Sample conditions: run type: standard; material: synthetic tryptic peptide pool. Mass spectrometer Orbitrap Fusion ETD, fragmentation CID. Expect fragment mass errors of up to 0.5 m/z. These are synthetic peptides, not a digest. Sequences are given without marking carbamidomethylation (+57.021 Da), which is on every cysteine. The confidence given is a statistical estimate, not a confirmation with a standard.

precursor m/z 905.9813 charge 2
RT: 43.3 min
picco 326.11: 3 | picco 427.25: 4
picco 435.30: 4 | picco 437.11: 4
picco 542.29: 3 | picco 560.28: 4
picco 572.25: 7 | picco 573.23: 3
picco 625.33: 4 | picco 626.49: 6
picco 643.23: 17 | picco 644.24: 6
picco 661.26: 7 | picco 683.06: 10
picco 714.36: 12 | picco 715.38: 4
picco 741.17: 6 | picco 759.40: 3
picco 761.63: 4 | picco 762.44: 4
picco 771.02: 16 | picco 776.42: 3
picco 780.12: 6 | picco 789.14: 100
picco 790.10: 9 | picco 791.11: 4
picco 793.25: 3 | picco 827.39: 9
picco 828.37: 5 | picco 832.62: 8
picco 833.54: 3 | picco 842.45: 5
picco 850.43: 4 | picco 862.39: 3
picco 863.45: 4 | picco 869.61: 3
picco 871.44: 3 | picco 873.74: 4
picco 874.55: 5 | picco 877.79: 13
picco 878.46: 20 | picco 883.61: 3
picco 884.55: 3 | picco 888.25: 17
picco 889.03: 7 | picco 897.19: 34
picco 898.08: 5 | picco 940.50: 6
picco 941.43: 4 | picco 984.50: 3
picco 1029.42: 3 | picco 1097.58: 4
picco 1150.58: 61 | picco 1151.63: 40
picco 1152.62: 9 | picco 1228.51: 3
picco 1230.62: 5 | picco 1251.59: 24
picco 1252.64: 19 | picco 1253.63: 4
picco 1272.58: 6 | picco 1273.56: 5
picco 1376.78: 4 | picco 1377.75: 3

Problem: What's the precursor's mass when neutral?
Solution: It comes to 1809.948 Da, via (m/z − 1.00728) × 2.

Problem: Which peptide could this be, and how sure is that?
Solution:
1. FSPDITPIILAAHCQK (99%)

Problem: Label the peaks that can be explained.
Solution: y14²⁺ = 789.14 | y10 = 1150.58 | y10 13C = 1151.63 | p-H2O²⁺ = 897.19 | y11 = 1251.59 | y11 13C = 1252.64 | y5 or b6-H2O = 643.23 | y6 = 714.36 | y12²⁺ = 683.06 | y7 = 827.39 | y15²⁺ = 832.62 | b6 = 661.26 | y4 = 572.25 | y8 = 940.50 | y11²⁺ = 626.49 | y7 13C = 828.37 | y3 = 435.30 | y5-H2O = 625.33 | b13 = 1376.78 | b5 = 560.28 | b10 = 1097.58 | y8 13C = 941.43 | y6 13C = 715.38 | b9 = 984.50 | b8 = 871.44 | y4 13C = 573.23 | b5-H2O = 542.29 | b13 13C = 1377.75